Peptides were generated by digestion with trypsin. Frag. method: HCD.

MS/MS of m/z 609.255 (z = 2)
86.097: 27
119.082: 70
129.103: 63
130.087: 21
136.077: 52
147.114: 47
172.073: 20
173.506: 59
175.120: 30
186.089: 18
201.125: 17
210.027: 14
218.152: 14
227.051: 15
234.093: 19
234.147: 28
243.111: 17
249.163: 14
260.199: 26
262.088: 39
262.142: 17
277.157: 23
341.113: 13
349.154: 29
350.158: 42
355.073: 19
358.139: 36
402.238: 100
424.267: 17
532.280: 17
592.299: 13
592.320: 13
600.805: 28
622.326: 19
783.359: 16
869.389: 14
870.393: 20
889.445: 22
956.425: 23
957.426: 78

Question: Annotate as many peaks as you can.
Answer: 129.103 y1-H2O, 130.087 y1-NH3, 136.077 imm(Y), 147.114 y1, 201.125 y2-NH3, 218.152 y2, 234.093 a2, 262.088 b2, 402.238 y4, 622.326 y6, 869.389 y8, 956.425 y9

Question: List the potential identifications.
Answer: TC(cam)SSC(cam)GYPSAK
How sure: 99%

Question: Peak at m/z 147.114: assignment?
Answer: m/z 147.114 is y1: the last residue (K), charge 1+.

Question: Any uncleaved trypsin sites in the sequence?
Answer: There are none.

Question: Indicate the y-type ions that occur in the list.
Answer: y1, y2, y4, y6, y8 and y9.